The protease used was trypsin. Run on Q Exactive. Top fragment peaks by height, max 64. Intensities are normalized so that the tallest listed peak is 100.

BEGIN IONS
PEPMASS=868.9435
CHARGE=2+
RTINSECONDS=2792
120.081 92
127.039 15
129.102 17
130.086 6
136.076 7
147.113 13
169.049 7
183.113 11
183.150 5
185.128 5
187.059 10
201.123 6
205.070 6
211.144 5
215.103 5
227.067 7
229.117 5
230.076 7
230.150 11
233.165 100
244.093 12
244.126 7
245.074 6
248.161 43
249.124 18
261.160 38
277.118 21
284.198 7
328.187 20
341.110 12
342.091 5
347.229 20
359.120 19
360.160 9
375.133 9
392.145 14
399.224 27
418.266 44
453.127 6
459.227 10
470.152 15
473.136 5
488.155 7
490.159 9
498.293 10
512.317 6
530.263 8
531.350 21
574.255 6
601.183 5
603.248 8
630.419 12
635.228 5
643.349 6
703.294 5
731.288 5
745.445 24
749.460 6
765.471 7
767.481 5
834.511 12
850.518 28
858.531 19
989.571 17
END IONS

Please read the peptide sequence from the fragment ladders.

Precursor: m/z 868.9435; charge: 2+; neutral mass: 1735.872 Da.

The y series goes from the C-terminus, and its starting value is water plus a proton (19.018):
y1 147.113: +128.095 = K
y2 248.161: +101.048 = T
y3 347.229: +99.068 = V
y4 418.266: +71.037 = A
y5 531.350: +113.084 = L/I
y6 630.419: +99.069 = V
y7 745.445: +115.026 = D
y8 858.531: +113.086 = L/I
y9 989.571: +131.040 = M
Taking the last y ion from MH+ leaves 747.31 = residues left unassigned

Together the steps give <747.31>MLDVLAVTK, with each open stretch written as its mass. Mass does not tell L from I, so L stands for either.

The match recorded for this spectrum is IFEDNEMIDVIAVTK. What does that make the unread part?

IFEDNE accounts for the 747.31 gap (calc. 747.308).
The whole peptide comes to 1735.870 Da, against 1735.872 measured.

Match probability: 99%
Fragment annotation: imm(F) 120.081, y1-H2O 129.102, y1-NH3 130.086, y1 147.113, internal VT-H2O 183.113, internal IA 185.128, internal VT 201.123, internal DV 215.103, internal ED-H2O 227.067, internal ID 229.117, internal DN 230.076, y2-H2O 230.150, a2 233.165, internal NE 244.093, internal ED 245.074, y2 248.161, internal FE-CO 249.124, b2 261.160, internal FE 277.118, internal VIA 284.198, internal IDV 328.187, internal EDN-H2O 341.110, y3 347.229, internal EDN 359.120, internal MID 360.160, internal NEM 375.133, internal FED 392.145, internal DVIA 399.224, y4 418.266, internal MIDV 459.227, internal DNEM 490.159, y5 531.350, y6 630.419, b6-NH3 731.288, y7 745.445, y8 858.531, y9 989.571